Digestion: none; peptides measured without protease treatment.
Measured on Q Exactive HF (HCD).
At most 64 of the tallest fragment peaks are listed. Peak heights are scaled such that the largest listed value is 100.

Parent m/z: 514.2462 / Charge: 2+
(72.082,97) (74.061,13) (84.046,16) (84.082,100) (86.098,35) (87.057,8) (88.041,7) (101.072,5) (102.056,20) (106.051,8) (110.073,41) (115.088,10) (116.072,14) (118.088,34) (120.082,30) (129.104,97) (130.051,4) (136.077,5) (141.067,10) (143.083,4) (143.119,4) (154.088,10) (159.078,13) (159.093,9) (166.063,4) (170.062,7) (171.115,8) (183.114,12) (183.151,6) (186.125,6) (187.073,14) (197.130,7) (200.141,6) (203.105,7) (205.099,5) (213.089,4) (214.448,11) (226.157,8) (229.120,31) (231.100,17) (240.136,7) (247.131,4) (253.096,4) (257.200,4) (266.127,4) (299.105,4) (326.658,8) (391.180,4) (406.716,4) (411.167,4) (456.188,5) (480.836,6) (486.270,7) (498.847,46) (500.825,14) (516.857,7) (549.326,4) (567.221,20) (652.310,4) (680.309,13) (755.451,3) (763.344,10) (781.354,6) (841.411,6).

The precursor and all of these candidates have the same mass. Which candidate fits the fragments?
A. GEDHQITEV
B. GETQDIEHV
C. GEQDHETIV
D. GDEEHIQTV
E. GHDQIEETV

A, namely GEDHQITEV.

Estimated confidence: 99%
Fragment ions:
y1 118.088
y2 247.131
y7 841.411
b2 187.073
b5 567.221
b6 680.309
b7 781.354
b7 2+ 391.180
y2-H2O 229.120
b7-H2O 763.344
a2 159.078
a6 652.310
immonium V 72.082
immonium T 74.061
immonium E-H2O 84.046
immonium L/I 86.098
immonium D 88.041
immonium Q 101.072
immonium E 102.056
immonium H 110.073